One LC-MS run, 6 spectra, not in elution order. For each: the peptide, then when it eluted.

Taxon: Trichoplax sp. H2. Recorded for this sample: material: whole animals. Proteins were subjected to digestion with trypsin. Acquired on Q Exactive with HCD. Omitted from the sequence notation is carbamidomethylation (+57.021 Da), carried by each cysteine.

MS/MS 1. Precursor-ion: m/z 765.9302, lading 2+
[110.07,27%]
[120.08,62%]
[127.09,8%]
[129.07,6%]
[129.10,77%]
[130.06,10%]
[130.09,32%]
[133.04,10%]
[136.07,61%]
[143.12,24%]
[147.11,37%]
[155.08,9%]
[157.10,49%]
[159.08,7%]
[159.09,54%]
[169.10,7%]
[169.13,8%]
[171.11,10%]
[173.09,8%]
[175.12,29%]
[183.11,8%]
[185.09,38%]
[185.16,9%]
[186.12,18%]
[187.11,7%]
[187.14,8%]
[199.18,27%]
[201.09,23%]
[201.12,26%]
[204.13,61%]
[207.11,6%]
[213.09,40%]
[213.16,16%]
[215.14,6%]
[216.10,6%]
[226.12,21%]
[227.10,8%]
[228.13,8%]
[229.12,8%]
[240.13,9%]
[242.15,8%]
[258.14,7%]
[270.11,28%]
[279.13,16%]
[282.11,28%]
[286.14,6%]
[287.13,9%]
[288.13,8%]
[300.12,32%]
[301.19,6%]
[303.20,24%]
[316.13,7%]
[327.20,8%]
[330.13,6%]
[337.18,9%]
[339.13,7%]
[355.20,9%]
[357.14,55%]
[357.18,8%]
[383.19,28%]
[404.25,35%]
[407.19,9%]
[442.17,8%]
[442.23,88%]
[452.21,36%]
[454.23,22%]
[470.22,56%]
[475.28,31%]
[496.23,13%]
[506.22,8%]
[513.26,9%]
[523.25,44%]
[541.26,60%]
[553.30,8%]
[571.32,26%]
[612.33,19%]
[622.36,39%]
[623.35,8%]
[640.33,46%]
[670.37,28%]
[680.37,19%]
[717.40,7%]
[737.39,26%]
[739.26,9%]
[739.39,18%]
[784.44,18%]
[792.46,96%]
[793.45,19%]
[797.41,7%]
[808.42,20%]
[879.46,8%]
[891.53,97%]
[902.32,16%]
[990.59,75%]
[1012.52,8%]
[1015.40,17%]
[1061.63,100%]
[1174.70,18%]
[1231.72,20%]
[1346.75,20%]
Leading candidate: SPDGLAVVGIFATVGK (firm)
Matched peaks: 147.11 = y1 +K; 204.13 = y2 +G; 303.20 = y3 +V; 404.25 = y4 +T; 475.28 = y5 +A; 622.36 = y6 +F; 792.46 = y8 +GI; 891.53 = y9 +V; 990.59 = y10 +V; 1061.63 = y11 +A; 1231.72 = y13 +GL; 1346.75 = y14 +D; 185.09 = b2 +SP; 300.12 = b3 +D; 357.14 = b4 +G; 470.22 = b5 +L; 541.26 = b6 +A; 640.33 = b7 +V; 739.39 = b8 +V; 129.10 = y1-H2O; 130.09 = y1-NH3; 186.12 = y2-H2O; 187.11 = y2-NH3; 282.11 = b3-H2O; 339.13 = b4-H2O; 452.21 = b5-H2O; 523.25 = b6-H2O; 157.10 = a2; 442.23 = a5; 513.26 = a6; 612.33 = a7; 143.12 = internal GL-CO; 155.08 = internal AT-H2O; 171.11 = internal GL; 173.09 = internal AT; 183.11 = internal TV-H2O; 201.12 = internal TV; 213.09 = internal PD; 240.13 = internal TVG-H2O; 242.15 = internal GLA; 258.14 = internal TVG; 270.11 = internal PDG; 286.14 = internal DGL; 327.20 = internal AVVG; 357.18 = internal DGLA; 383.19 = internal PDGL; 454.23 = internal PDGLA; 553.30 = internal PDGLAV; 120.08 = imm F
RT (min): 393.9

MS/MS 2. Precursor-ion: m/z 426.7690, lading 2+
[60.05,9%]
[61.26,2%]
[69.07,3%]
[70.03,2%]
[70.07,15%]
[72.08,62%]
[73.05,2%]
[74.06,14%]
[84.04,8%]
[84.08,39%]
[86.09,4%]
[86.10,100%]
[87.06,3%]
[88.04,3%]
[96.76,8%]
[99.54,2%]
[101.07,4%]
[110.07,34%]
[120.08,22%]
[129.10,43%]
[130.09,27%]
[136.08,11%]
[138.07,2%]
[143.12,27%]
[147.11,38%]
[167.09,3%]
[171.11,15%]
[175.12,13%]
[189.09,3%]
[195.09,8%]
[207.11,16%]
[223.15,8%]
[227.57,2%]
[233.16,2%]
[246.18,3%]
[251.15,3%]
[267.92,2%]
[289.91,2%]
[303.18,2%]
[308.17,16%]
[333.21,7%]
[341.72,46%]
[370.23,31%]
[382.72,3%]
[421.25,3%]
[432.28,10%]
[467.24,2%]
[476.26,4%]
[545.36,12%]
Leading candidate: IGHIVSVK (firm)
Matched peaks: 147.11 = y1 +K; 246.18 = y2 +V; 333.21 = y3 +S; 432.28 = y4 +V; 545.36 = y5 +I; 341.72 = y6^2+ +H; 370.23 = y7^2+ +G; 171.11 = b2 +IG; 308.17 = b3 +H; 421.25 = b4 +I; 129.10 = y1-H2O; 130.09 = y1-NH3; 143.12 = a2; 167.09 = internal GH-CO; 195.09 = internal GH; 223.15 = internal HI-CO; 251.15 = internal HI; 60.05 = imm S; 72.08 = imm V; 84.08 = imm K-NH3; 86.10 = imm L/I; 110.07 = imm H
RT (min): 56.7

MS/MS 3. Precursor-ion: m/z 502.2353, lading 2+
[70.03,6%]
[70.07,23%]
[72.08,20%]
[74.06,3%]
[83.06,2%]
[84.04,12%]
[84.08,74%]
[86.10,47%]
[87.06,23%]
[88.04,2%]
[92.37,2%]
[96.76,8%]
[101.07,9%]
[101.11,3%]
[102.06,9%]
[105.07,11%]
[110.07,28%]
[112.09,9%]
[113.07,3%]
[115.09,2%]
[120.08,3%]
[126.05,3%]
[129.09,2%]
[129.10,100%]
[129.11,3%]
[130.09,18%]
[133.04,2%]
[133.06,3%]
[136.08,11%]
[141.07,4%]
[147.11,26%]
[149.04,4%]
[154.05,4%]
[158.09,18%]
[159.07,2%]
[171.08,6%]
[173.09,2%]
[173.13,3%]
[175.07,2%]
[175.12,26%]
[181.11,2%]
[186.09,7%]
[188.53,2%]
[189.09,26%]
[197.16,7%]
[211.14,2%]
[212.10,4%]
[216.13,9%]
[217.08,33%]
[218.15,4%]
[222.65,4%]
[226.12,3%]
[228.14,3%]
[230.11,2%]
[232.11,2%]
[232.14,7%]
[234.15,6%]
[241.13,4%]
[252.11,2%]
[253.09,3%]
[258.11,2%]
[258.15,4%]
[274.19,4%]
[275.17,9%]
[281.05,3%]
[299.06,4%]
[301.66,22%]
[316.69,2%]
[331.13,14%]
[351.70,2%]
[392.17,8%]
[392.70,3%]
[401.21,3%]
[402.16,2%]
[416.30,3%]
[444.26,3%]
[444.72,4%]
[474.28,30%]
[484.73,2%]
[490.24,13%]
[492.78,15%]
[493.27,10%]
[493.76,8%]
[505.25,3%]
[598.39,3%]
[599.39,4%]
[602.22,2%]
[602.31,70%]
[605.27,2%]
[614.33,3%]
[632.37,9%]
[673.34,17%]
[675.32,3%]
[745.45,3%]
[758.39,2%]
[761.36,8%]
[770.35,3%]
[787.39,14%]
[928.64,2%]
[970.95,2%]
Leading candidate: SENAPICGR (firm)
Matched peaks: 175.12 = y1 +R; 232.14 = y2 +G; 392.17 = y3 +C; 505.25 = y4 +I; 602.31 = y5 +P; 301.66 = y5^2+; 673.34 = y6 +A; 787.39 = y7 +N; 217.08 = b2 +SE; 331.13 = b3 +N; 402.16 = b4 +A; 158.09 = y1-NH3; 770.35 = y7-NH3; 189.09 = a2; 70.07 = imm P; 84.04 = imm E-H2O; 86.10 = imm L/I; 87.06 = imm N; 102.06 = imm E; 112.09 = imm R-NH3; 129.11 = imm R; 133.04 = imm C(cam)
RT (min): 47.7

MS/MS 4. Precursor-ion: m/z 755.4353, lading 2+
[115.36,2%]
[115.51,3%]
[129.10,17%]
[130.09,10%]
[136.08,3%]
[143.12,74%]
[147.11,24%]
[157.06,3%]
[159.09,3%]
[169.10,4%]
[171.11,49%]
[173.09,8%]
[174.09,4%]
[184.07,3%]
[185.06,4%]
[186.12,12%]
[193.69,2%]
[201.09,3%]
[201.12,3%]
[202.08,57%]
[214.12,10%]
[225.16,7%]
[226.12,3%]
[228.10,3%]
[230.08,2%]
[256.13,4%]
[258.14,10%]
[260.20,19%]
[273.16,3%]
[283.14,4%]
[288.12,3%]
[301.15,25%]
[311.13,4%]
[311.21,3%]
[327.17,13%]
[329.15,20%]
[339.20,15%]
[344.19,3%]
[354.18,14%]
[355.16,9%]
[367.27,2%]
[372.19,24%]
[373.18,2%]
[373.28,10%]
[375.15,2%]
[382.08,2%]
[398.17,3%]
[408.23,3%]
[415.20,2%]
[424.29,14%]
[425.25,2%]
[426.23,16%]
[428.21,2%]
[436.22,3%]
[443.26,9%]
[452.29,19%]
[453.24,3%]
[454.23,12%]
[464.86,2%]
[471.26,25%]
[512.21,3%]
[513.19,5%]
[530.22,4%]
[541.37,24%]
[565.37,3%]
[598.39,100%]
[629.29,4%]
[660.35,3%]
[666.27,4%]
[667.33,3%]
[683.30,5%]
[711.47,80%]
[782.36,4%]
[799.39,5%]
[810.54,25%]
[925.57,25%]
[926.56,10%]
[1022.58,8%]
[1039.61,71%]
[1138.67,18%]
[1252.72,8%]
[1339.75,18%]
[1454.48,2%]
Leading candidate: AVSNVNDVIGPALIK (firm)
Matched peaks: 147.11 = y1 +K; 260.20 = y2 +I; 373.28 = y3 +L; 541.37 = y5 +PA; 598.39 = y6 +G; 711.47 = y7 +I; 810.54 = y8 +V; 925.57 = y9 +D; 1039.61 = y10 +N; 1252.72 = y12 +NV; 1339.75 = y13 +S; 171.11 = b2 +AV; 258.14 = b3 +S; 372.19 = b4 +N; 471.26 = b5 +V; 799.39 = b8 +NDV; 129.10 = y1-H2O; 130.09 = y1-NH3; 354.18 = b4-H2O; 355.16 = b4-NH3; 454.23 = b5-NH3; 683.30 = b7-NH3; 782.36 = b8-NH3; 143.12 = a2; 344.19 = a4; 443.26 = a5; 169.10 = internal PA; 174.09 = internal SN-CO; 184.07 = internal SN-H2O; 186.12 = internal NV-CO; 202.08 = internal SN; 214.12 = internal NV; 226.12 = internal GPA; 230.08 = internal ND; 283.14 = internal VSN-H2O; 301.15 = internal VSN; 329.15 = internal VND; 339.20 = internal IGPA; 415.20 = internal SNVN; 428.21 = internal VNDV
RT (min): 223.6

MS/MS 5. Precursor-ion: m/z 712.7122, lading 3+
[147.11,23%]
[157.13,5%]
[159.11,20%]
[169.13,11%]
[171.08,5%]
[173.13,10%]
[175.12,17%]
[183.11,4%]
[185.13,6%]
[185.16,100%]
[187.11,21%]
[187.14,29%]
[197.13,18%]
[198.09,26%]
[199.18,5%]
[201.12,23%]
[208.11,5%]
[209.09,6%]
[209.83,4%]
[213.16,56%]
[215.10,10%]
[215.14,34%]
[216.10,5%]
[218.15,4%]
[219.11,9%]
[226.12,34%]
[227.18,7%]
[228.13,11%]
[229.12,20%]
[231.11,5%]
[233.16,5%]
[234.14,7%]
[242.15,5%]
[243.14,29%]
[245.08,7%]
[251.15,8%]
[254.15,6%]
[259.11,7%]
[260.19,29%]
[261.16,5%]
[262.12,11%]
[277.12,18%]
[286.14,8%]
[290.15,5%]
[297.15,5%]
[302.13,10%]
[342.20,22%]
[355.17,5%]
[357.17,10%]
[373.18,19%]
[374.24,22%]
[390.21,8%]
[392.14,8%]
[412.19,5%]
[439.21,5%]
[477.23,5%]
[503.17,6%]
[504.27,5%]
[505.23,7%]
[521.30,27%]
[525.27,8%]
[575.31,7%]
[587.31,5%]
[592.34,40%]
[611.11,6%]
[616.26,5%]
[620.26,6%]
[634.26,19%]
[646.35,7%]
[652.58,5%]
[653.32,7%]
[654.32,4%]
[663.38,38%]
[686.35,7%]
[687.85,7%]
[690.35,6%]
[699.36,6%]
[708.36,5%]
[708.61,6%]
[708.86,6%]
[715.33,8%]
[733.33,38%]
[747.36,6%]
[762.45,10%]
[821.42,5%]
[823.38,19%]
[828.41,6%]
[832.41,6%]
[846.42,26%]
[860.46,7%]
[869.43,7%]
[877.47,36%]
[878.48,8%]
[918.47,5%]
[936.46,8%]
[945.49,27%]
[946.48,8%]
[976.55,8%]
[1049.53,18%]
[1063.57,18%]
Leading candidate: IVEFEDLVQSVDVAAFNKL (firm)
Matched peaks: 260.19 = y2 +KL; 374.24 = y3 +N; 521.30 = y4 +F; 261.16 = y4^2+; 592.34 = y5 +A; 663.38 = y6 +A; 762.45 = y7 +V; 877.47 = y8 +D; 976.55 = y9 +V; 1063.57 = y10 +S; 213.16 = b2 +IV; 342.20 = b3 +E; 733.33 = b6 +FED; 846.42 = b7 +L; 945.49 = b8 +V; 575.31 = y5-NH3; 646.35 = y6-NH3; 860.46 = y8-NH3; 587.31 = y11-H2O^2+; 715.33 = b6-H2O; 828.41 = b7-H2O; 185.16 = a2; 159.11 = internal SV-CO; 187.11 = internal SV; 198.09 = internal QS-H2O; 201.12 = internal VE-CO; 215.10 = internal VD; 216.10 = internal QS; 219.11 = internal AF; 228.13 = internal VQ; 229.12 = internal VE; 242.15 = internal VAA; 243.14 = internal NK; 245.08 = internal ED; 259.11 = internal EF-H2O; 262.12 = internal FN; 277.12 = internal EF; 286.14 = internal DVA; 290.15 = internal AAF; 302.13 = internal SVD; 357.17 = internal DVAA; 390.21 = internal FNK; 392.14 = internal FED; 505.23 = internal VEFE
RT (min): 417.0

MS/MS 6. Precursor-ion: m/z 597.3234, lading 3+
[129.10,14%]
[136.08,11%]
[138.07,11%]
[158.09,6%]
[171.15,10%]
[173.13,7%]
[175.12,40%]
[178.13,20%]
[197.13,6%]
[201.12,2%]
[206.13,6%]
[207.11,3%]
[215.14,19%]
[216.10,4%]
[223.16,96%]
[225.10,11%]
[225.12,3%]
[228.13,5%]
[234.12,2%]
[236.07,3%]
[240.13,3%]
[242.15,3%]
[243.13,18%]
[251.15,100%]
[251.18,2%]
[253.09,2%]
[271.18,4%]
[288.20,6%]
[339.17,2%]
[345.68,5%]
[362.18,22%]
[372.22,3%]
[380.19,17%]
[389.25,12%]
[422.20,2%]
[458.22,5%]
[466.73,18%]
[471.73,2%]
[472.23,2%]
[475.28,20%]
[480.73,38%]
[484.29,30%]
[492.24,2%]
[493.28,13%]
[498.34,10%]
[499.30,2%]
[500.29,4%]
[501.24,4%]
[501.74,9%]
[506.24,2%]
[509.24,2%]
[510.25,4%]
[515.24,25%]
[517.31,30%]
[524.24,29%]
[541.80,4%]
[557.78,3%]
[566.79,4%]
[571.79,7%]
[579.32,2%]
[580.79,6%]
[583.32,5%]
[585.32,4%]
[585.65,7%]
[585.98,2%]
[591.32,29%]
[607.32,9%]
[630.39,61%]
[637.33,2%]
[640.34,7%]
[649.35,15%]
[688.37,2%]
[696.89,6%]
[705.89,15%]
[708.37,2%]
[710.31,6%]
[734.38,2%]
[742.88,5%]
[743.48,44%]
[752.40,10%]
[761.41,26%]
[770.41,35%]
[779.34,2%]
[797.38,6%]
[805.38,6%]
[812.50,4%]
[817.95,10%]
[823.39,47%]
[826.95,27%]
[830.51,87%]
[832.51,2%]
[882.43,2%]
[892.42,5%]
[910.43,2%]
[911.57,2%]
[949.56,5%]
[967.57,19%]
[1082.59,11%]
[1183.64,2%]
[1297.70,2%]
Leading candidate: HLEINTDHSIIQTLR (firm)
Matched peaks: 175.12 = y1 +R; 288.20 = y2 +L; 389.25 = y3 +T; 517.31 = y4 +Q; 630.39 = y5 +I; 743.48 = y6 +I; 830.51 = y7 +S; 967.57 = y8 +H; 484.29 = y8^2+; 1082.59 = y9 +D; 541.80 = y9^2+; 1183.64 = y10 +T; 649.35 = y11^2+ +N; 705.89 = y12^2+ +I; 770.41 = y13^2+ +E; 826.95 = y14^2+ +L; 251.15 = b2 +HL; 380.19 = b3 +E; 493.28 = b4 +I; 607.32 = b5 +N; 708.37 = b6 +T; 823.39 = b7 +D; 480.73 = b8^2+ +H; 524.24 = b9^2+ +S; 580.79 = b10^2+ +I; 637.33 = b11^2+ +I; 158.09 = y1-NH3; 271.18 = y2-NH3; 372.22 = y3-NH3; 499.30 = y4-H2O; 500.29 = y4-NH3; 812.50 = y7-H2O; 949.56 = y8-H2O; 475.28 = y8-H2O^2+; 583.32 = y10-H2O^2+; 640.34 = y11-H2O^2+; 696.89 = y12-H2O^2+; 761.41 = y13-H2O^2+; 817.95 = y14-H2O^2+; 362.18 = b3-H2O; 345.68 = b6-H2O^2+; 805.38 = b7-H2O; 471.73 = b8-H2O^2+; 515.24 = b9-H2O^2+; 571.79 = b10-H2O^2+; 742.88 = b13-H2O^2+; 223.16 = a2; 591.32 = precursor-H2O^3+; 173.13 = internal SI-CO; 197.13 = internal TL-H2O; 201.12 = internal SI; 215.14 = internal TL; 216.10 = internal NT; 225.10 = internal HS; 228.13 = internal IN; 242.15 = internal IQ; 243.13 = internal LE; 253.09 = internal DH; 458.22 = internal EINT
RT (min): 389.2